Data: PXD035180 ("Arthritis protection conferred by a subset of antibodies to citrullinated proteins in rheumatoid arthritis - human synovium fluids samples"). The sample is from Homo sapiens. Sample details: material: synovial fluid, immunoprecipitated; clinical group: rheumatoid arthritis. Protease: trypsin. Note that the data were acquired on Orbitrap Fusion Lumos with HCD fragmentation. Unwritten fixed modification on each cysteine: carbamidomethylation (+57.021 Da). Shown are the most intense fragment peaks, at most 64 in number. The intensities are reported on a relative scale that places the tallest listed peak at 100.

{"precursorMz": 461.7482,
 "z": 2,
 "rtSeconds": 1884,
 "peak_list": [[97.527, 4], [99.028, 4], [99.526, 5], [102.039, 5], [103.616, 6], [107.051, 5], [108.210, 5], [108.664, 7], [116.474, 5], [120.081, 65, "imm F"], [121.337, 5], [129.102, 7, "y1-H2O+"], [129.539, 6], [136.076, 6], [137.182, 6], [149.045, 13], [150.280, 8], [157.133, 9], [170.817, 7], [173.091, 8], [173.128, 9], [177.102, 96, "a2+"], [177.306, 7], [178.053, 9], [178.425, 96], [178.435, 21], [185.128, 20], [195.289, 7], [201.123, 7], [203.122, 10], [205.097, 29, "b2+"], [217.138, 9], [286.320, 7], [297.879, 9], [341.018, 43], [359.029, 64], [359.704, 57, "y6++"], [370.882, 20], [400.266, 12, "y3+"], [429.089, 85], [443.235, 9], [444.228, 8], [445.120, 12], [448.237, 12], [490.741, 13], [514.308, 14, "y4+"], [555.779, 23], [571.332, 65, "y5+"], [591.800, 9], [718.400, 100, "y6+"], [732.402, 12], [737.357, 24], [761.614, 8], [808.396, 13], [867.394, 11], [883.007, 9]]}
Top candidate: GFFGNPRK 0.95
Modifications: none
Calculated mass: 921.4821 Da
Error: -0.3 ppm
Explained intensity: 39%
Cleavages seen: 4 of 7
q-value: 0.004
Cleavage: one end was not made by the enzyme
Residues the ladder does not order: G1-F2, P6-K8